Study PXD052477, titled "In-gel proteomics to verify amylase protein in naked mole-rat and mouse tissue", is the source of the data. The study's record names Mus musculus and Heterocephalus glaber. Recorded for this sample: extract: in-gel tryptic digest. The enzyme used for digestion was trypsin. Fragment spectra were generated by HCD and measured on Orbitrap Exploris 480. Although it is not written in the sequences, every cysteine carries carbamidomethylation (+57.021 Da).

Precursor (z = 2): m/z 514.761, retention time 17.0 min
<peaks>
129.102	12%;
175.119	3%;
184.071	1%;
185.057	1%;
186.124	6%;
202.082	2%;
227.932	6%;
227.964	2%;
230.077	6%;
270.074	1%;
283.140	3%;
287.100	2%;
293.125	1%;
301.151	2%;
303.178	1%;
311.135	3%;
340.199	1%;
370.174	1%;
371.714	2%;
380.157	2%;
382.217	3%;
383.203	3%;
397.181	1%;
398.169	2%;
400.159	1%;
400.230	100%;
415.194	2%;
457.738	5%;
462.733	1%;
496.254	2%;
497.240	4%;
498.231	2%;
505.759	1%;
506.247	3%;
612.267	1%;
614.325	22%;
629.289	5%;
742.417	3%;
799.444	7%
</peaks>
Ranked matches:
#1 NDGKVDPAGR [99%]
Modified residues: none
Monoisotopic mass: 1027.5047 Da
Intensity explained: 84%
Bond coverage: 7 of 9
Peptide ends: one end was not made by the enzyme
Stretches of unproven order: V5-D6, A8-G9
Explained peaks: 175.12 (y1+); 186.12 (internal GK); 202.08 (a2+); 230.08 (b2+); 270.07 (b3-NH3+); 287.10 (b3+); 301.15 (internal DGK); 303.18 (y3+); 371.71 (y7++); 382.22 (y4-H2O+); 383.20 (y4-NH3+); 397.18 (b4-H2O+); 398.17 (b4-NH3+); 400.23 (y4+); 415.19 (b4+); 457.74 (y9++); 496.25 (b5-H2O+); 497.24 (b5-NH3+); 498.23 (y5-NH3+); 505.76 (parent-H2O++); 506.25 (parent-NH3++); 612.27 (b6-NH3+); 614.33 (y6+); 629.29 (b6+); 742.42 (y7+); 799.44 (y8+)